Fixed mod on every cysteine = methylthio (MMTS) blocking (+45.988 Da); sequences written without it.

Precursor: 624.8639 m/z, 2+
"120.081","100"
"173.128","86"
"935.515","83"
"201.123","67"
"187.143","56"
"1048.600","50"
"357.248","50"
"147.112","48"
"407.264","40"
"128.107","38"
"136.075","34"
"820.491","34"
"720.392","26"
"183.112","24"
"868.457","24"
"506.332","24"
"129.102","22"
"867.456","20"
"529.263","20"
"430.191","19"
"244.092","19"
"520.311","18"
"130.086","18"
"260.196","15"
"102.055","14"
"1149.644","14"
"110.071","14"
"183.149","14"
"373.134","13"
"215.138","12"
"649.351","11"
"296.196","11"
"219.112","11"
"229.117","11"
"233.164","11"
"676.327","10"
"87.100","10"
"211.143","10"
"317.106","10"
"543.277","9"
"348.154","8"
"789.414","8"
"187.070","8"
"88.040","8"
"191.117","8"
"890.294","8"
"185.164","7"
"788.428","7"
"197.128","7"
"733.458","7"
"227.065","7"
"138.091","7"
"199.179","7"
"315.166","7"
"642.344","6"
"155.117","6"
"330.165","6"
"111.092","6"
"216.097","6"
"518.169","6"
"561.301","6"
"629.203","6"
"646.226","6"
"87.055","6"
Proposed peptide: VTIDSNIVFIK
How sure: 0.99
Calculated monoisotopic mass: 1247.7125 Da
Species: Saccharomyces cerevisiae
Observed mass: 1247.713 Da
Residues the ladder does not order: N6-I7
Annotation: y1 (147.112), y2 (260.196), y3 (407.264), y4 (506.332), y6 (733.458), y7 (820.491), y8 (935.515), y9 (1048.600), y10 (1149.644), b2 (201.123), y1-H2O (129.102), y1-NH3 (130.086), b2-H2O (183.112), b3-H2O (296.196), a2 (173.128), int(TI-CO) (187.143), int(TI-H2O) (197.128), int(TI) (215.138), int(ID) (229.117), int(SNI) (315.166), int(DSN) (317.106), int(TID) (330.165), int(IDSN) (430.191), imm. N (87.055), imm. D (88.040), imm. F (120.081)
Probable co-eluting peptide: NEESGEEDIFAEYPIK (3+), giving b2 (244.092), y3 (357.248), b3 (373.134), y4 (520.311), b6 (646.226), y5 (649.351), y6 (720.392), y7 (867.456), b8 (890.294)

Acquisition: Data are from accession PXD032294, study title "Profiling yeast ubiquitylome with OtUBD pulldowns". Taxonomy: Saccharomyces cerevisiae. The protease here was trypsin. Instrument for these spectra: Q Exactive.